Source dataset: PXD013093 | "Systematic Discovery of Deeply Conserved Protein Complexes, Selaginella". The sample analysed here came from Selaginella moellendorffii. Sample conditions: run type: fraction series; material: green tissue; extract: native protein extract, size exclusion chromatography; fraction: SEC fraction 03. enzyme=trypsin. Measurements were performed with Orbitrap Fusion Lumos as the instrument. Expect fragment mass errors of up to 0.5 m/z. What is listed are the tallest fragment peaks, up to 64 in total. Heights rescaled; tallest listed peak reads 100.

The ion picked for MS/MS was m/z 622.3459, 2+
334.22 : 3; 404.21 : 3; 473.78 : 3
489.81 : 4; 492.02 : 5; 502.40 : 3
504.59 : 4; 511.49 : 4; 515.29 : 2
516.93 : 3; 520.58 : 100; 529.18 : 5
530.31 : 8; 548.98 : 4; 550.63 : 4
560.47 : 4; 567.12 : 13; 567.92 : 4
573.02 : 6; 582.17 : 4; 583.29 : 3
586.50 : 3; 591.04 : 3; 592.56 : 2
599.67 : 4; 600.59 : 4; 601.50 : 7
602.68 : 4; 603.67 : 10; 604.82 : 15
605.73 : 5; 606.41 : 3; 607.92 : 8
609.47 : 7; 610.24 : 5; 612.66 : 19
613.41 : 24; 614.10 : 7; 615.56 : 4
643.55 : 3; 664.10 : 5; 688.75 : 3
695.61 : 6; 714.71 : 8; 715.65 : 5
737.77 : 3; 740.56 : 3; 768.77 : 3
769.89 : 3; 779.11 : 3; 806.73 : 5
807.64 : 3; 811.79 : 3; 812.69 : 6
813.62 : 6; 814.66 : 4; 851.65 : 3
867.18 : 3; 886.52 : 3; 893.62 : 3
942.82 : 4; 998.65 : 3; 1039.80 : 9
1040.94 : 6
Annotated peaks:
- y9++, 520.58
- b6, 601.50
- p-H2O++, 613.41
- y5, 643.55
- y7, 813.62
- y7 M+1, 814.66
- b8, 851.65
- y8, 942.82
- b9, 998.65
- y9, 1039.80
- y9 M+1, 1040.94
Proposed peptides:
  GFPEVALHFVK 0.99
Calculated monoisotopic mass: 1242.6761 Da | Precursor mass error: +0.9 ppm | Explained intensity: 40% | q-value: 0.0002 | Residues whose order the peaks leave open: G1-F2, V5-A6, L7-H8, V10-K11